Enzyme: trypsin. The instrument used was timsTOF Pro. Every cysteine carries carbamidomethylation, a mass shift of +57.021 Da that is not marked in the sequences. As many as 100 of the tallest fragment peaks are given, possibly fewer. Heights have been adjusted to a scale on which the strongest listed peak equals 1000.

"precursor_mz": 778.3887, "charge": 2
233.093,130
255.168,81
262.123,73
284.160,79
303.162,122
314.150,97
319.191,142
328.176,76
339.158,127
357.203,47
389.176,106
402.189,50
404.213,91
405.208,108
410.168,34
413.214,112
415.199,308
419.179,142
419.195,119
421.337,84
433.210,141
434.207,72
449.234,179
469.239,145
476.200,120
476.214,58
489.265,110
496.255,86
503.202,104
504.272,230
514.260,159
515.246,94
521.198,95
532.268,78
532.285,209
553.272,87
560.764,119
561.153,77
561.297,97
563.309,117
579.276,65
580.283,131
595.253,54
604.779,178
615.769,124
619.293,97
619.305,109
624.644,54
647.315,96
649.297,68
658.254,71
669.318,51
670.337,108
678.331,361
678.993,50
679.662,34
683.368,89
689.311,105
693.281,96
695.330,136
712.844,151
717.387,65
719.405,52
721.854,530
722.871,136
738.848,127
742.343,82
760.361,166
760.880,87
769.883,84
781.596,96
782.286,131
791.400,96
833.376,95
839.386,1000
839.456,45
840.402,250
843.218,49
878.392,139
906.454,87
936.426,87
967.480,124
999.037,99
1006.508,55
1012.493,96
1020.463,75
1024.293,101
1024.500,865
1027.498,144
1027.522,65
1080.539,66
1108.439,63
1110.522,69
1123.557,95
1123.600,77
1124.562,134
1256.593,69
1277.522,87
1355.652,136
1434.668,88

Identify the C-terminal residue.
The residue is lysine (K).

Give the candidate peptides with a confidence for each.
ISTMVGKPYMETAK 99%

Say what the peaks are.
mz,ion
284.160,b3-H2O
319.191,y3
415.199,b4-H2O
419.195,int(STMV)
433.210,b4
489.265,b9²⁺
514.260,b5-H2O
532.285,b5
579.276,y5
619.305,b11²⁺
669.318,y12-H2O²⁺
678.331,y12²⁺
712.844,y13-H2O²⁺
717.387,b7
721.854,y13²⁺
742.343,y6
769.883,precursor-NH3²⁺
839.386,y7
967.480,y8
1006.508,y9-H2O
1024.500,y9
1123.600,y10
1355.652,y12

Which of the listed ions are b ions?
b4, b5, b7, b9 and b11.

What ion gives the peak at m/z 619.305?
The peak at m/z 619.305 belongs to b11²⁺, i.e. the first 11 residues (ISTMVGKPYME), charge 2+.

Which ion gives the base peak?
The ion at m/z 839.386 is y7, corresponding to the last 7 residues (PYMETAK), charge 1+.